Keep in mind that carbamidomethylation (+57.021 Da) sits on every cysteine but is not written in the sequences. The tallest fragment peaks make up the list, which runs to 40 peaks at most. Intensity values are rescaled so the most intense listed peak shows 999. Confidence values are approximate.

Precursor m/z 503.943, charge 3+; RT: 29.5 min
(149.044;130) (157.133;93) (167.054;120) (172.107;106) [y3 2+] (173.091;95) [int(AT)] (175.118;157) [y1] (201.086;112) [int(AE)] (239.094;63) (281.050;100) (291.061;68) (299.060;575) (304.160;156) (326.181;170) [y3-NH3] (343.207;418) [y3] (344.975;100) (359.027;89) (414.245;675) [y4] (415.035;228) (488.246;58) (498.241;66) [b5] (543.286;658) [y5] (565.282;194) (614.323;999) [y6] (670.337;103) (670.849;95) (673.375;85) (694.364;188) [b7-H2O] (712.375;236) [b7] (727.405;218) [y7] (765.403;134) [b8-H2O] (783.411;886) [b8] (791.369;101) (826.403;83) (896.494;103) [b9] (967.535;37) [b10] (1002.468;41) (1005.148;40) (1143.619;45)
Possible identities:
* FAHAATLAIAEAPAR	99%
PTMs: none | Theoretical neutral mass: 1508.8100 Da | Share of listed intensity explained: 67% | Backbone bonds with an ion: 8 of 14 | Protein's organism: Mycolicibacterium smegmatis | Residues whose order the peaks leave open: F1-A5, T6-L7, P13-A14

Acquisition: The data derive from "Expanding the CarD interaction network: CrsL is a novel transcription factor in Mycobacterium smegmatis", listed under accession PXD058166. The sample analysed here came from Mycolicibacterium smegmatis. Experimental condition: material: cells; genotype: CarD-FLAG; treatment: anhydrotetracycline induction; dose: 1 ng/mL anhydrotetracycline; time: stationary phase (24 h); medium: Middlebrook 7H9 with 0.2% glycerol and 0.05% Tween 80; extract: anti-FLAG immunoprecipitation eluate. Protein cleavage by trypsin. Mass spectrometer Orbitrap Fusion Lumos, fragmentation HCD.